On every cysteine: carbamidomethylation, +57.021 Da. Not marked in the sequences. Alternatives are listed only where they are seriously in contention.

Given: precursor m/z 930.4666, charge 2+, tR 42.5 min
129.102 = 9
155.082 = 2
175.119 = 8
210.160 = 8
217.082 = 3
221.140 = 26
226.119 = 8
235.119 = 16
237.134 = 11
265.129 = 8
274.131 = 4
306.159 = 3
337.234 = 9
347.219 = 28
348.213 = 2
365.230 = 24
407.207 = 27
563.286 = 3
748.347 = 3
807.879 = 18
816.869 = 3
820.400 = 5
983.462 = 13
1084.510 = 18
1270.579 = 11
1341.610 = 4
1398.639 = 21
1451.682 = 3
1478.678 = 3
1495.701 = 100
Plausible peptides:
- KVHPGAWTYANIDTMR - 99%
PTMs: none | Formula: C83H126N24O23S | Matched intensity: 86% | Bonds covered: 10 of 15 | From protein: Leucine--tRNA ligase (leuS, A0A1I7NSD5) | Location: 95-110 | Observed mass: 1858.919 Da | Order not shown by the fragments: K1-H3, A10-D13
Fragment assignments: 155.08 -> int. PG | 175.12 -> y1 | 210.16 -> b2-H2O | 217.08 -> int. DT | 226.12 -> int. PGA | 235.12 -> int. HP | 237.13 -> int. VH | 306.16 -> y2 | 337.23 -> a3 | 347.22 -> b3-H2O | 365.23 -> b3 | 407.21 -> y3 | 748.35 -> y13(2+) | 807.88 -> y14-H2O(2+) | 820.40 -> y7 | 983.46 -> y8 | 1084.51 -> y9 | 1270.58 -> y10 | 1341.61 -> y11 | 1398.64 -> y12 | 1478.68 -> y13-NH3 | 1495.70 -> y13

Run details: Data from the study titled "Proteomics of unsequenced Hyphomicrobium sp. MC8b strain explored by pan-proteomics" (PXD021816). Organism(s): Hyphomicrobium sp. MC8b. The sample: strain: MC8b; material: cells; medium: mineral minimal medium; time: exponential phase; genome: PRJEB40967. Digestion: trypsin. Instrument used: Q Exactive HF.